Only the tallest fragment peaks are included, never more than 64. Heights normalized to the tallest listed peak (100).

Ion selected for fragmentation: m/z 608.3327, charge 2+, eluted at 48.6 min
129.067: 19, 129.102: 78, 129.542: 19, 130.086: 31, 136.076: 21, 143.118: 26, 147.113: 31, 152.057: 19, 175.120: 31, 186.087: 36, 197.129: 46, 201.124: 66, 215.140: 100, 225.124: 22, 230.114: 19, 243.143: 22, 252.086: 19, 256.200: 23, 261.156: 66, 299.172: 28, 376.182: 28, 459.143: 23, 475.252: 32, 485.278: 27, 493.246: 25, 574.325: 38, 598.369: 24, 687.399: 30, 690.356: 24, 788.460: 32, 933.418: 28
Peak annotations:
mz,ion
147.113,y1 +K
261.156,y2 +N
376.182,y3 +D
475.252,y4 +V
574.325,y5 +V
687.399,y6 +I
788.460,y7 +T
129.102,y1-H2O
130.086,y1-NH3
225.124,b2-H2O
215.140,a2
299.172,internal LGQ
Proposed sequence: ELGQTIVVDNK
Match confidence: secure, 99%
Lower-ranked matches: nothing close
Formula: C52H90N14O19 | Calculated mass: 1214.6507 Da | Precursor error: +0.1 ppm | Bond coverage: 7 of 10 | Source protein: Extra-cytoplasmic Solute Receptor (bug, Q1LHJ6) | Species: Cupriavidus metallidurans | Order taken from the database: E1-Q4

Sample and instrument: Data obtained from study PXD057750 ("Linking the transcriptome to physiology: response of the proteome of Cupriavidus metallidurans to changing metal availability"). Material from Cupriavidus metallidurans CH34 was analysed. Experimental condition: medium: Tris-buffered mineral salt medium with sodium gluconate. Protein cleavage by trypsin. Acquired on Orbitrap Exploris 480 with HCD.